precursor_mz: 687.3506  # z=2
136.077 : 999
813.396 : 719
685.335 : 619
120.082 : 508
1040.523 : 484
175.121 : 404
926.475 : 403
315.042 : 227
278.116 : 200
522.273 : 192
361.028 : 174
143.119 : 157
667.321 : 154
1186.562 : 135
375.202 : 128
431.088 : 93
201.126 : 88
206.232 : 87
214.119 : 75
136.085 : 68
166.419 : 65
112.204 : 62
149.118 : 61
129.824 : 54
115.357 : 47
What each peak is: y1+ +R 175.121, y3+ +AE 375.202, y4+ +F 522.273, y5+ +Y 685.335, y6+ +Q 813.396, y7+ +L 926.475, y8+ +N 1040.523, y5-H2O+ 667.321, y9-NH3+ 1186.562, a2+ 143.119, int YN 278.116, immonium F 120.082, immonium Y 136.077
Hits:
1) GLYNLQYFAER (firm, 99%)
Bonds covered: 7 of 10; Species: Homo sapiens; Residues whose order the peaks leave open: G1-Y3, A9-E10

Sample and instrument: This sample is of Homo sapiens origin. Precursor fragmentation: HCD.